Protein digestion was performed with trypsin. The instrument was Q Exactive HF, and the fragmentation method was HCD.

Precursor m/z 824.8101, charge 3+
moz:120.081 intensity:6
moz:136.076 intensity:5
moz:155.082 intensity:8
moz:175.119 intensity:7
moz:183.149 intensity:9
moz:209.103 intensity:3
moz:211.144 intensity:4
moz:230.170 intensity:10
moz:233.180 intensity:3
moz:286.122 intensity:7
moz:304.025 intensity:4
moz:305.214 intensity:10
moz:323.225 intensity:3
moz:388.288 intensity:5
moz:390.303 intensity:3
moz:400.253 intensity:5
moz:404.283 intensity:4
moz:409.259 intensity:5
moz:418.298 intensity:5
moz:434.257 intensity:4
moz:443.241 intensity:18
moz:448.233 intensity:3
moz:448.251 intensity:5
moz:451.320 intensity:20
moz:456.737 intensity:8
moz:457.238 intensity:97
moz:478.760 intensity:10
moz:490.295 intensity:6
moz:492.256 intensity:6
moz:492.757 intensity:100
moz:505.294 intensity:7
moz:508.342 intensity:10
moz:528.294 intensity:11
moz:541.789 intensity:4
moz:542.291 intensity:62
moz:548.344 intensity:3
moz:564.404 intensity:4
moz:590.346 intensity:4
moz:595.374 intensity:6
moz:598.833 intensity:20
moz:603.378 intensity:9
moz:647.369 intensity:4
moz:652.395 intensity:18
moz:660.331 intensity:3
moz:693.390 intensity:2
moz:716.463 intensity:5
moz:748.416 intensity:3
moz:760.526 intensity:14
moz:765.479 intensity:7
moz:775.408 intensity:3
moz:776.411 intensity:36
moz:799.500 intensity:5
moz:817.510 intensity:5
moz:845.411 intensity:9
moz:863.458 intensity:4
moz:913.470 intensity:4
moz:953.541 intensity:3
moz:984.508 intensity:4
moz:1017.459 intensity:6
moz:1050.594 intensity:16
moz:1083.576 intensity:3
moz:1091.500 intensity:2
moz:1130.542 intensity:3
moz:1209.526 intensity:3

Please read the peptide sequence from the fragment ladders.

The precursor's neutral mass is 2471.408 Da, given m/z 824.8101 and charge 3+.

y ions: C-terminus first, starting mass water plus a proton (19.018):
y1 451.320: +432.302 = K(+304.21)
y2 508.342: +57.022 = G
y3 595.374: +87.032 = S
y4 652.395: +57.021 = G
y5 765.479: +113.084 = L/I
y7 953.541: +188.062 = possibly G + M, or S + T
y8 1050.594: +97.053 = P
End of the y ladder to MH+: 1421.82 = a gap, left open

Stepping through the b ions from the N-terminus, beginning from a proton (1.007):
b1 404.283: +403.276 = V with the terminal +304.21
b? 590.346: +186.063 = possibly W, or A + D, or E + G
b? 647.369: +57.023 = G
b? 776.411: +129.042 = E
b? 913.470: +137.059 = H
b? 984.508: +71.038 = A
b? 1083.576: +99.068 = V

From b 1083.576, y 1050.594 and the neutral mass: 339.25 = a gap, left open

What the steps support is [TMTpro]-V(186.063 Da)GEHAV(339.25 Da)P(188.062 Da)LGSGK[TMTpro]; they leave the rest open. L = Leu or Ile.

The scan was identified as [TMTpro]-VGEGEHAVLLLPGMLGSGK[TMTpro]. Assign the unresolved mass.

- GE: calculated 186.064, observed 186.063
- LLL: calculated 339.252, observed 339.25
- GM: calculated 188.062, observed 188.062
Peptide mass: 2471.407 Da (calculated).

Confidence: 99%
Fragment assignments: {"y1": 451.320, "y2": 508.342, "y3": 595.374, "y4": 652.395, "y5": 765.479, "y7": 953.541, "y8": 1050.594, "b1": 404.283, "b3": 590.346, "b4": 647.369, "b5": 776.411, "b6": 913.470, "b6 2+": 457.238, "b7": 984.508, "b7 2+": 492.757, "b8": 1083.576, "b8 2+": 542.291, "b9 2+": 598.833, "b6-H2O 2+": 448.233, "a5": 748.416, "int PG": 155.082, "int LP-CO": 183.149, "int HA": 209.103, "int LP": 211.144, "int PGM": 286.122, "cleaved tag": 305.214}